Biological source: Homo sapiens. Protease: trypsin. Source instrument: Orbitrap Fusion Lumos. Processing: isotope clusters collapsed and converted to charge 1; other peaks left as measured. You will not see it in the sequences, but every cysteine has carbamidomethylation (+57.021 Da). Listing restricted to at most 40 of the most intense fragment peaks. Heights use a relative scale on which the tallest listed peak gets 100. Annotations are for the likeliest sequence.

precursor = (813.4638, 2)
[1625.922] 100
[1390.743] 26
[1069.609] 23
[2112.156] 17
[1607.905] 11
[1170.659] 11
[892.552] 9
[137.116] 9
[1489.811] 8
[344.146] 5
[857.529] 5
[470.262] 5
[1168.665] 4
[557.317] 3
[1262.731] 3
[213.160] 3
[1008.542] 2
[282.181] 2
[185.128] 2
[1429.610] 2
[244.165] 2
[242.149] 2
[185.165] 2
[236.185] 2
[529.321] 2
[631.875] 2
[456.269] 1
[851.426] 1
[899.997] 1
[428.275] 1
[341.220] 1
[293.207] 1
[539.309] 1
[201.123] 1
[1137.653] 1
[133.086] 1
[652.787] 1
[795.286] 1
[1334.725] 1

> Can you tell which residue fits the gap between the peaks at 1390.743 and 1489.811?
A residue mass of 99.068, that of valine (V), matches the observed gap of 99.068.

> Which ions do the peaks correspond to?
185.128 y1 +R(+10.01) | 857.529 y6 | 1069.609 y8 +PD | 1170.659 y9 +T | 1390.743 y11 +GY | 1489.811 y12 +V | 236.185 b2 +K(+8.01)V | 293.207 b3 +G | 456.269 b4 +Y | 557.317 b5 +T | 539.309 b5-H2O | 428.275 a4 | 529.321 a5 | 1625.922 precursor

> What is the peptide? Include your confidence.
K(+8.01)VGYTPDWIFLLR(+10.01)
Estimated probability: 99%
Other possibilities: none

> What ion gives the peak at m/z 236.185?
m/z 236.185 is labelled b2, which refers to the first 2 residues (KV), charge 1+.

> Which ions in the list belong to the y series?
y1, y6, y8, y9, y11 and y12.

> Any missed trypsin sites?
Zero missed sites.